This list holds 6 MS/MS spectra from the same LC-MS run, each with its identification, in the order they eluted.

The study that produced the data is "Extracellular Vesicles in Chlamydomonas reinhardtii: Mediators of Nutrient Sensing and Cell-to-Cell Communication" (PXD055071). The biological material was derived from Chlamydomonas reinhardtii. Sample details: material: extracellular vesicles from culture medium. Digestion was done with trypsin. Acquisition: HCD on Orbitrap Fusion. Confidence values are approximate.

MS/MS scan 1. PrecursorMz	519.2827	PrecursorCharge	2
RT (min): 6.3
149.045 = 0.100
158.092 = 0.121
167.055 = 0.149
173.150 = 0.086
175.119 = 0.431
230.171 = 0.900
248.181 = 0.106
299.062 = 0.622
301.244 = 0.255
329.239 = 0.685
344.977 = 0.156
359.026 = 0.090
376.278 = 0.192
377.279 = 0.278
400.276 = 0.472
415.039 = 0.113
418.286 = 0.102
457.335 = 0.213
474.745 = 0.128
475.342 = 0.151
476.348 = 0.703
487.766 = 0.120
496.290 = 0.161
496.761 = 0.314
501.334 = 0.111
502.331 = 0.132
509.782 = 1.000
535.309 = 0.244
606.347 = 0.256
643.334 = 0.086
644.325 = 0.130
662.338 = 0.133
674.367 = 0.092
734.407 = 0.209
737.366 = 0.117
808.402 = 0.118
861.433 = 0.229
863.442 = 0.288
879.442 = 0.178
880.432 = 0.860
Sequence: (tmt)-AAYAQER
ID confidence: 98%
Error: +0.4 ppm
Cleavages seen: 5 of 6
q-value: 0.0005
From protein: Gamma-soluble NSF attachment protein (CHLRE_08g385700v5, A0A2K3DIC8)
Matched peaks: 158.092 (y1-NH3); 175.119 (y1); 230.171 (intact tag); 535.309 (b3); 606.347 (b4); 734.407 (b5); 737.366 (y6); 863.442 (b6)

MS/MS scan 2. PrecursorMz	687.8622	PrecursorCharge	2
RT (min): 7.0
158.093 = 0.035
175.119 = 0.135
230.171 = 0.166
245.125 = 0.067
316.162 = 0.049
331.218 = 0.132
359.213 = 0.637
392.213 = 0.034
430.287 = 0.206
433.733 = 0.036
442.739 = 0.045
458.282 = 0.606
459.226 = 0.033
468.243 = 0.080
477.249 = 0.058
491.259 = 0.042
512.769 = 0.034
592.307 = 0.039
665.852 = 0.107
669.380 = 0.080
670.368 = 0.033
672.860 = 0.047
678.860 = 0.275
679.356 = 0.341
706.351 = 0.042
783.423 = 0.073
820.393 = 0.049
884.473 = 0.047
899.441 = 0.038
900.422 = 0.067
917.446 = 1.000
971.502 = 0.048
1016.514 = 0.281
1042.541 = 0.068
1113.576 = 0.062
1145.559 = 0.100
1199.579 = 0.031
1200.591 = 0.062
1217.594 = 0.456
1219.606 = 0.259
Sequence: (tmt)-EVPNNTSAASR
ID confidence: 99%
Error: -0.3 ppm
Cleavages seen: 10 of 10
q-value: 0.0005
From protein: Uncharacterized protein (CHLRE_16g657350v5, A8J8I4)
Matched peaks: 158.093 (y1-NH3); 175.119 (y1); 230.171 (intact tag); 245.125 (y2-NH3); 316.162 (y3-NH3); 331.218 (a1); 359.213 (b1); 430.287 (a2); 458.282 (b2); 459.226 (y9++); 491.259 (y5); 592.307 (y6); 669.380 (b4); 678.860 (prec-H2O++); 679.356 (prec-NH3++); 706.351 (y7); 783.423 (b5); 820.393 (y8); 884.473 (b6); 899.441 (y9-H2O); 900.422 (y9-NH3); 917.446 (y9); 971.502 (b7); 1016.514 (y10); 1042.541 (b8); 1113.576 (b9)

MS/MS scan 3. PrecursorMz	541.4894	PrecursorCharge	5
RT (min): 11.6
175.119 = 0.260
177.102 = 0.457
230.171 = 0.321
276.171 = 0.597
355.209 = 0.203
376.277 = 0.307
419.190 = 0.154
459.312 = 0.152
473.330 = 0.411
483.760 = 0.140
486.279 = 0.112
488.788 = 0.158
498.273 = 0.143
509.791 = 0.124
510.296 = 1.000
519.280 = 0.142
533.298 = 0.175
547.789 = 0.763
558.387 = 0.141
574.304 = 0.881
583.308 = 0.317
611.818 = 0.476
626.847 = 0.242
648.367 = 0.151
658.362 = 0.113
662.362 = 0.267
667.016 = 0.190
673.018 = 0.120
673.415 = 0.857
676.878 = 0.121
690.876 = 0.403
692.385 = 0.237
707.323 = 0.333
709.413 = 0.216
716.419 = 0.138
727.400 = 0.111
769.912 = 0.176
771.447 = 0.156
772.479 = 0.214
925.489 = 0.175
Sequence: (tmt)-SAADLGARPPSAGTGAGAEQPPSRPR
ID confidence: 99%
Error: +2.0 ppm
Cleavages seen: 13 of 25
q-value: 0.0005
From protein: Fibrocystin-L (CHLRE_07g340450v5, A0A2K3DKH4)
Matched peaks: 175.119 (y1); 230.171 (intact tag); 355.209 (y6++); 483.760 (y8++); 486.279 (b8++); 519.280 (y9++); 547.789 (y10++); 574.304 (b4); 583.308 (y11++); 611.818 (y12++); 626.847 (b11++); 662.362 (b12++); 673.018 (y21+++); 690.876 (b13++); 692.385 (y6-NH3); 709.413 (y6); 769.912 (b15++)

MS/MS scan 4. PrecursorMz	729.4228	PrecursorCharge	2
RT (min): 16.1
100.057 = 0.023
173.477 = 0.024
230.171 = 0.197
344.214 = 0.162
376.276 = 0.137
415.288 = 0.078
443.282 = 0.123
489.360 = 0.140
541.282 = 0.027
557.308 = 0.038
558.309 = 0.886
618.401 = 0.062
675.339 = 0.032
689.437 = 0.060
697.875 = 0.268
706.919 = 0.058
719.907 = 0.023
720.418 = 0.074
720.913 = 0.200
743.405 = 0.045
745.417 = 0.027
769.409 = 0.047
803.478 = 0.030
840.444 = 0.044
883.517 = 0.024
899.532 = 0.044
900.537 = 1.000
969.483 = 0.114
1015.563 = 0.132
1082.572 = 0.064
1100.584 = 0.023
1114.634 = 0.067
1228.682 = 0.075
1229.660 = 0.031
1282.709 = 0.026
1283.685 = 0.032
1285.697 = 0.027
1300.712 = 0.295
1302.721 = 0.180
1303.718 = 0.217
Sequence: (tmt)-NVDPNAELK(tmt)
ID confidence: 99%
Error: +1.3 ppm
Cleavages seen: 8 of 8
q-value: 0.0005
From protein: Hyaluronan/mRNA-binding protein domain-containing protein (CHLRE_09g393358v5, A8J087)
Matched peaks: 230.171 (intact tag); 344.214 (b1); 376.276 (y1); 415.288 (a2); 443.282 (b2); 489.360 (y2); 541.282 (b3-NH3); 558.309 (b3); 618.401 (y3); 689.437 (y4); 720.418 (prec-H2O++); 720.913 (prec-NH3++); 769.409 (b5); 803.478 (y5); 840.444 (b6); 883.517 (y6-NH3); 900.537 (y6); 969.483 (b7); 1015.563 (y7); 1082.572 (b8); 1114.634 (y8)

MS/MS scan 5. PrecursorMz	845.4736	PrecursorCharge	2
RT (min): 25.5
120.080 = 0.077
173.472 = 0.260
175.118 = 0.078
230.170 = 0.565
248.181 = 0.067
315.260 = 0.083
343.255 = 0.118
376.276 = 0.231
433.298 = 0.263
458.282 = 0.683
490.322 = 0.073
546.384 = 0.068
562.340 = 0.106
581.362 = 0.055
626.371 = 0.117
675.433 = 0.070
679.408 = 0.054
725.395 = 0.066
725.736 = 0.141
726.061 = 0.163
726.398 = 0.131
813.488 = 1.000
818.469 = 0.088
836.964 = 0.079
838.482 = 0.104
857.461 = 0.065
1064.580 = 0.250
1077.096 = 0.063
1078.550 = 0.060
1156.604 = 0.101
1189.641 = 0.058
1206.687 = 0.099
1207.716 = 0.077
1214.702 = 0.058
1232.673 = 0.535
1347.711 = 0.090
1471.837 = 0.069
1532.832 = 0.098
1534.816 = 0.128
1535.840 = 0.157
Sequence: (tmt)-LDPAPEYLEGK(tmt)
ID confidence: 90%
Error: -3.8 ppm
Cleavages seen: 7 of 10
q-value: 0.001
Matched peaks: 230.170 (intact tag); 315.260 (a1); 343.255 (b1); 376.276 (y1); 433.298 (y2); 458.282 (b2); 562.340 (y3); 626.371 (b4); 836.964 (prec-NH3++); 838.482 (y5); 1064.580 (y7); 1232.673 (y9); 1347.711 (y10)

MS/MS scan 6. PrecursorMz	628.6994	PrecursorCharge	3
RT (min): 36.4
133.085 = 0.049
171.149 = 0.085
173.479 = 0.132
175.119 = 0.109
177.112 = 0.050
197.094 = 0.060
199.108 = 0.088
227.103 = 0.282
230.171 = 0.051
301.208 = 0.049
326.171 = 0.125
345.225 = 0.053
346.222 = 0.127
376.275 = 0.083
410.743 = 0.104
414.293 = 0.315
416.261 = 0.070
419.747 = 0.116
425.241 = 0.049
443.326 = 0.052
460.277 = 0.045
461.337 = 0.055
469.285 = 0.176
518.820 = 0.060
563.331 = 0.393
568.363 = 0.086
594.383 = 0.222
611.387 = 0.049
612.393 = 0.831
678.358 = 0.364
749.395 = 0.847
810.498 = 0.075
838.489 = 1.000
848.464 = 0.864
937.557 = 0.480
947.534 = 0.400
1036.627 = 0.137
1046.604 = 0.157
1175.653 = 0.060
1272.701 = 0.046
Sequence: (tmt)-ALPTPEVVVADFAAVR
ID confidence: 99%
Error: +2.3 ppm
Cleavages seen: 13 of 15
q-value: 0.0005
From protein: Uncharacterized protein (CHLRE_17g712300v5, A0A2K3CPR2)
Matched peaks: 175.119 (y1); 199.108 (int. PT); 227.103 (int. PE); 230.171 (intact tag); 301.208 (b1); 326.171 (int. PEV); 345.225 (y3); 414.293 (b2); 416.261 (y4); 425.241 (int. PEVV); 563.331 (y5); 594.383 (b4-H2O); 612.393 (b4); 678.358 (y6); 749.395 (y7); 810.498 (a6); 838.489 (b6); 848.464 (y8); 937.557 (b7); 947.534 (y9); 1036.627 (b8); 1046.604 (y10); 1175.653 (y11); 1272.701 (y12)